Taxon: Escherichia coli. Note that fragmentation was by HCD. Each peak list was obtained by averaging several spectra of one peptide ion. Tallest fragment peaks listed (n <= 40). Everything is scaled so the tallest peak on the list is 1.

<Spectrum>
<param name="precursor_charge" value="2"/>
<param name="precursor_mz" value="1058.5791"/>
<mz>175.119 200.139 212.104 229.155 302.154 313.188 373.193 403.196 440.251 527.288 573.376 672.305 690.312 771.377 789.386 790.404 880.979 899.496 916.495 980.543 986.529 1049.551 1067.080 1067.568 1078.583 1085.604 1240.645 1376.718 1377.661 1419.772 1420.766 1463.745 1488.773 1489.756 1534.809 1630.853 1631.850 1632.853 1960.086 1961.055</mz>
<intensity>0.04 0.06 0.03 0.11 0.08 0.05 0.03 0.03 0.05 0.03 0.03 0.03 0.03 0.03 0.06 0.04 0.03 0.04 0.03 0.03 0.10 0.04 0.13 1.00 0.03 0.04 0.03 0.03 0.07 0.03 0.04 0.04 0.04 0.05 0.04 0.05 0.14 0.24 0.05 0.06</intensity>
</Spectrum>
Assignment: RVVNIASYQVSPNDVVSIR (0.99)
Modified residues: none
Formula: C92H154N28O29
Monoisotopic mass: 2115.1437 Da
Intensity explained: 52%
Source protein: Small ribosomal subunit protein uS4 (rpsD, P0A7V8)
Order not shown by the fragments: V2-I5, Y8-Q9, P12-D14, V15-I18
Fragment ions:
175.119  y1
212.104  PN internal
313.188  VVN internal
573.376  y5
899.496  y8
980.543  y18++
986.529  y9
1049.551  p-H2O++
1067.568  y10-H2O
1085.604  y10
1376.718  y12
1463.745  y13
1534.809  y14
1630.853  y15-NH3
1960.086  y18